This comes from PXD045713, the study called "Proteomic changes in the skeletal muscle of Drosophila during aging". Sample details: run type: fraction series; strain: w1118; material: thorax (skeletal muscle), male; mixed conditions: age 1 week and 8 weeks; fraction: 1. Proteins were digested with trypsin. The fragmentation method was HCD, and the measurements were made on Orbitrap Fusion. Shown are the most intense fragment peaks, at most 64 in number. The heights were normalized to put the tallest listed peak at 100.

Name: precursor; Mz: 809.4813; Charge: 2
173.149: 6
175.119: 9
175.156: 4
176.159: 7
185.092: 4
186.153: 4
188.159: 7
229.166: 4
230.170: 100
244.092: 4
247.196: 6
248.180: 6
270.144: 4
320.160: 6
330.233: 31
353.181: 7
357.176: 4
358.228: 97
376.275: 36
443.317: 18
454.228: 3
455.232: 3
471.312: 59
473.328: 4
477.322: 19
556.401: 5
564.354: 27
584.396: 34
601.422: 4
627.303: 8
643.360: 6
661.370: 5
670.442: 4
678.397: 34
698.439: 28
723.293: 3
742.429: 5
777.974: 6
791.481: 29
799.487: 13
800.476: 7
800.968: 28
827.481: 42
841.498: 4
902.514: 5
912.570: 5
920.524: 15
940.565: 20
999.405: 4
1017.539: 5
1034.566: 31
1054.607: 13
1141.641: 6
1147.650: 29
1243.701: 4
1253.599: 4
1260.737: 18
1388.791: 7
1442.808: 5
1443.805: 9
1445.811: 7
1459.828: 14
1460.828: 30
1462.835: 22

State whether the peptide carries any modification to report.
Yes, it is modified: a TMT 6/10/11-plex tag on the N-terminus and a TMT 6/10/11-plex tag on K10.

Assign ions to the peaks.
230.170 is tag ion, 358.228 is b1, 471.312 is b2, 827.481 is b5, 376.275 is y1, 678.397 is y4, 584.396 is b3, 330.233 is a1, 1034.566 is y7, 791.481 is y5, 1147.650 is y8, 800.968 is precursor-17^2+, 698.439 is b4, 564.354 is y3, 940.565 is b6, 477.322 is y2, 443.317 is a2, 1260.737 is y9, 920.524 is y6, 1054.607 is b7, 799.487 is a5, 800.476 is precursor-18^2+, 1141.641 is b8, 556.401 is a3, 1017.539 is y7-17, 902.514 is y6-18, 661.370 is y4-17, 912.570 is a6, 357.176 is int. LNE, 244.092 is int. NE, 1243.701 is y9-17, 670.442 is a4

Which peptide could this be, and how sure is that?
1. [TMT6plex]-QILNELNSTK[TMT6plex], very high